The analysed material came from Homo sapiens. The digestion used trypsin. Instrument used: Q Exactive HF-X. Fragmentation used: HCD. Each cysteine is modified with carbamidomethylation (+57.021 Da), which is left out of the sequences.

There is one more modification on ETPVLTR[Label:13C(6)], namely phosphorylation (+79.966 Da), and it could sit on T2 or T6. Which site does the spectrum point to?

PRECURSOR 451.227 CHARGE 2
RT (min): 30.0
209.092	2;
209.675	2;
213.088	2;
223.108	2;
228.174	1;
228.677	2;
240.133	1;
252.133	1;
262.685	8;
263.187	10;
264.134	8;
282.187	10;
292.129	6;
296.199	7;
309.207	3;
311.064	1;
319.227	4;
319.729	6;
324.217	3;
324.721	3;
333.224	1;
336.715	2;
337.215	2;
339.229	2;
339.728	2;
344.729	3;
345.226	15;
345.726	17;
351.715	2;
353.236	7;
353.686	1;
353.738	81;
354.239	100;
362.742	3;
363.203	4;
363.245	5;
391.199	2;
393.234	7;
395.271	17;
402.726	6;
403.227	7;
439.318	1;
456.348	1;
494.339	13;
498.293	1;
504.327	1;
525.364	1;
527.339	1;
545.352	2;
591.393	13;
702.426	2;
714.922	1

The modification must be on T2, not on T6, to fit y3 at 395.271, y4 at 494.339 and y5 at 591.393. The modification resides on T2; written in full, ET[Phospho]PVLTR[Label:13C(6)].

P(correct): 98%
Peak assignments: b2-H3PO4 213.088 | y2 282.187 | y5++ 296.199 | b2 311.064 | y3 395.271 | y4 494.339 | y5 591.393